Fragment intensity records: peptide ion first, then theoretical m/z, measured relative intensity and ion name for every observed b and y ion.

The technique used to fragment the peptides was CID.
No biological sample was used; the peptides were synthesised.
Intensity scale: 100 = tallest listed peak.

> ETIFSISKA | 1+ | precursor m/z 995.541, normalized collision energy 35
```
305.182 16 <y_3+>
344.182 15 <b_3+>
418.266 28 <y_4+>
491.250 35 <b_4+>
505.298 65 <y_5+>
578.282 58 <b_5+>
652.366 100 <y_6+>
691.366 27 <b_6+>
765.451 26 <y_7+>
778.398 36 <b_7+>
866.498 41 <y_8+>
906.493 45 <b_8+>
```

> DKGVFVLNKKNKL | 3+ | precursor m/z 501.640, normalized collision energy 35
```
244.129 5 <b_2+>
251.671 1 <y_4++>
260.197 2 <y_2+>
274.147 1 <b_5++>
301.151 1 <b_3+>
315.719 1 <y_5++>
323.682 1 <b_6++>
372.740 4 <y_6++>
374.240 3 <y_3+>
380.224 1 <b_7++>
400.219 3 <b_4+>
429.282 3 <y_7++>
437.245 1 <b_8++>
478.816 5 <y_8++>
502.335 1 <y_4+>
547.287 2 <b_5+>
552.350 25 <y_9++>
565.340 11 <b_10++>
601.885 11 <y_10++>
622.362 23 <b_11++>
630.395 100 <y_11++>
630.430 100 <y_5+>
646.356 6 <b_6+>
686.409 9 <b_12++>
694.443 1 <y_12++>
744.473 6 <y_6+>
759.440 2 <b_7+>
857.557 3 <y_7+>
873.483 1 <b_8+>
956.625 1 <y_8+>
1001.578 1 <b_9+>
1103.693 1 <y_9+>
1129.673 1 <b_10+>
1243.716 1 <b_11+>
```

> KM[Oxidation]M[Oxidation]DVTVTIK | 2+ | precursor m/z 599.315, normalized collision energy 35
```
260.197 6 <y_2+>
276.138 2 <b_2+>
319.138 1 <b_5++>
361.245 12 <y_3+>
369.662 1 <b_6++>
388.232 1 <y_7++>
419.196 1 <b_7++>
423.173 1 <b_3+>
460.313 14 <y_4+>
469.720 4 <b_8++>
526.262 3 <b_9++>
535.267 100 <y_9++>
538.200 11 <b_4+>
561.361 9 <y_5+>
637.268 4 <b_5+>
660.429 16 <y_6+>
738.316 4 <b_6+>
775.456 9 <y_7+>
837.384 8 <b_7+>
922.491 11 <y_8+>
938.432 10 <b_8+>
1051.516 11 <b_9+>
1069.527 24 <y_9+>
```

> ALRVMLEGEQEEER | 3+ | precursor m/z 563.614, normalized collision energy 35
```
171.118 1 <b_3++>
175.119 11 <y_1+>
185.128 2 <b_2+>
217.106 2 <y_3++>
281.627 5 <y_4++>
286.173 6 <b_5++>
304.162 45 <y_2+>
341.230 13 <b_3+>
342.715 15 <b_6++>
345.656 41 <y_5++>
407.236 41 <b_7++>
410.178 4 <y_6++>
433.204 60 <y_3+>
435.747 22 <b_8++>
438.688 58 <y_7++>
440.298 10 <b_4+>
500.268 100 <b_9++>
503.210 24 <y_8++>
562.247 1 <y_4+>
571.338 27 <b_5+>
625.272 3 <y_10++>
628.819 65 <b_11++>
684.423 55 <b_6+>
690.305 85 <y_5+>
693.340 28 <b_12++>
752.857 10 <y_12++>
757.861 36 <b_13++>
809.399 3 <y_13++>
813.465 84 <b_7+>
819.348 15 <y_6+>
870.487 16 <b_8+>
876.369 39 <y_7+>
999.529 24 <b_9+>
1005.412 10 <y_8+>
1118.496 1 <y_9+>
1127.588 1 <b_10+>
```

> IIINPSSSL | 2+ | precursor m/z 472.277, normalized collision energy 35
```
219.134 23 <y_2+>
227.175 19 <b_2+>
306.166 1 <y_3+>
393.198 2 <y_4+>
454.302 100 <b_4+>
490.251 14 <y_5+>
551.355 1 <b_5+>
604.294 5 <y_6+>
638.387 3 <b_6+>
717.378 3 <y_7+>
725.419 33 <b_7+>
812.451 9 <b_8+>
830.462 1 <y_8+>
```

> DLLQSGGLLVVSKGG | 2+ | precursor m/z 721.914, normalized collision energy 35
```
229.118 9 <b_2+>
261.156 8 <y_3+>
330.208 1 <y_7++>
342.202 14 <b_3+>
348.188 54 <y_4+>
415.261 1 <y_9++>
447.256 83 <y_5+>
470.261 9 <b_4+>
487.287 1 <y_11++>
546.325 39 <y_6+>
551.317 9 <y_12++>
557.293 15 <b_5+>
607.859 47 <y_13++>
614.314 8 <b_6+>
655.888 15 <b_13++>
659.409 23 <y_7+>
664.401 5 <y_14++>
671.336 5 <b_7+>
684.398 52 <b_14++>
772.493 5 <y_8+>
784.420 20 <b_8+>
829.514 14 <y_9+>
886.536 29 <y_10+>
897.504 38 <b_9+>
973.568 54 <y_11+>
996.572 100 <b_10+>
1095.641 89 <b_11+>
1101.626 25 <y_12+>
1182.673 28 <b_12+>
1214.710 3 <y_13+>
1310.768 1 <b_13+>
1327.794 1 <y_14+>
1367.789 1 <b_14+>
```